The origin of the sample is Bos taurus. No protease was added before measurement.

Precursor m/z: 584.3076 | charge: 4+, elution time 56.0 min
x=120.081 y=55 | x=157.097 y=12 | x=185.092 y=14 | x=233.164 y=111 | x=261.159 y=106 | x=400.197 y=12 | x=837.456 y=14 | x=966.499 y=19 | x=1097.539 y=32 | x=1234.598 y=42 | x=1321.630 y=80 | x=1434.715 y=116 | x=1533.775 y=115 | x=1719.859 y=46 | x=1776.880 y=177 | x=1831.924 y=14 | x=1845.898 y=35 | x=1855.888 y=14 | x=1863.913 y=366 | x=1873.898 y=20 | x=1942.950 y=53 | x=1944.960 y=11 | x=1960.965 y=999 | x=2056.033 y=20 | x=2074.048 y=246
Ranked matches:
1. FLLPSGWVLSHMENYKKRE (99%)
Mods: none; Molecular formula: C108H164N28O28S; Error: +1.0 ppm; Explained intensity: 97%; From protein: Cytochrome c oxidase subunit 8A, mitochondrial (COX8A, P14622); Location: 51-69; Observed mass: 2333.201 Da
Labelled peaks: [(120.081, "immonium F"), (157.097, "internal PS-CO"), (185.092, "internal PS"), (233.164, "a2"), (261.159, "b2"), (837.456, "y6"), (966.499, "y7"), (1097.539, "y8"), (1234.598, "y9"), (1321.630, "y10"), (1434.715, "y11"), (1533.775, "y12"), (1719.859, "y13"), (1776.880, "y14"), (1845.898, "y15-H2O"), (1863.913, "y15"), (1942.950, "y16-H2O"), (1960.965, "y16"), (2056.033, "y17-H2O"), (2074.048, "y17")]